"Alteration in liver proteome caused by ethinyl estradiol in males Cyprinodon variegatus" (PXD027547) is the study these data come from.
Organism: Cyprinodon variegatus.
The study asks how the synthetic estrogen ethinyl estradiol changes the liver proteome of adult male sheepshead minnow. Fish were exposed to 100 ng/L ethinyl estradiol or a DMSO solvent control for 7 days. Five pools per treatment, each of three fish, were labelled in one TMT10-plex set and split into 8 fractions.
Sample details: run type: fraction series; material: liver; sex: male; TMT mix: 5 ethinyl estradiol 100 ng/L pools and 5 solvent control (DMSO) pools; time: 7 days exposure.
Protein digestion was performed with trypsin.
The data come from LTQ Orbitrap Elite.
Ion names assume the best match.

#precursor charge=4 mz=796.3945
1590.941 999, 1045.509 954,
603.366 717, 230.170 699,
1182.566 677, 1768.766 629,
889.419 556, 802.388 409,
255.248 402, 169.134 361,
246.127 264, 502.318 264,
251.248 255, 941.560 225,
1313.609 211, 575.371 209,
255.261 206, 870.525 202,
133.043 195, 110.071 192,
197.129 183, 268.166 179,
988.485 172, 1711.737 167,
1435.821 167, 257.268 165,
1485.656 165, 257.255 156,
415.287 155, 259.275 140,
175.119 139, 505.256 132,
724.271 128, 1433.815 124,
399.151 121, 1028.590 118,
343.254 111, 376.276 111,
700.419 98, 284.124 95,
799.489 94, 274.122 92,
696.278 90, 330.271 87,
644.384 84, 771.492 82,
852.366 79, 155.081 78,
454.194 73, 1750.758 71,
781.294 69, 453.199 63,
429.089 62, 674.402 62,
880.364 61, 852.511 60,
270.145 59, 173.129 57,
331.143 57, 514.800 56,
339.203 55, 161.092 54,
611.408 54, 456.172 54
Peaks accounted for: 175.12: y1 | 505.26: y4 | 802.39: y7 | 889.42: y8 | 988.49: y9 | 1045.51: y10 | 1182.57: y11 | 1313.61: y12 | 1485.66: y14 | 1711.74: y16 | 1768.77: y17 | 603.37: b4 | 700.42: b5 | 799.49: b6 | 870.53: b7 | 941.56: b8 | 1028.59: b9 | 514.80: b9++ | 1750.76: y17-H2O | 852.51: b7-H2O | 161.09: a2 | 575.37: a4 | 771.49: a6 | 155.08: internal GP | 169.13: internal PV-CO | 197.13: internal PV | 246.13: internal LC[+57.0215]-CO | 268.17: internal PVA | 274.12: internal LC[+57.0215] | 284.12: internal GPE | 331.14: internal C[+57.0215]IG | 339.20: internal PVAA | 399.15: internal PEGD | 415.29: internal GK[+229.1629] | 502.32: internal SGK[+229.1629] | 611.41: internal GK[+229.1629]PV | 110.07: immonium H | 133.04: immonium C(cam) | 230.17: intact tag
Rank 1: TSGK[+229.1629]PVAASLC[+57.0215]IGPEGDMHGVSPAEC[+57.0215]AVR (prob. 99%)
Molecular formula: C130[13C]4H221N38[15N]O44S3
Explained intensity: 71%
Backbone bonds with an ion: 17 of 28
Stretches of unproven order: T1-K4, L10-I12, P14-E15, G16-D17, P23-E25, C26-V28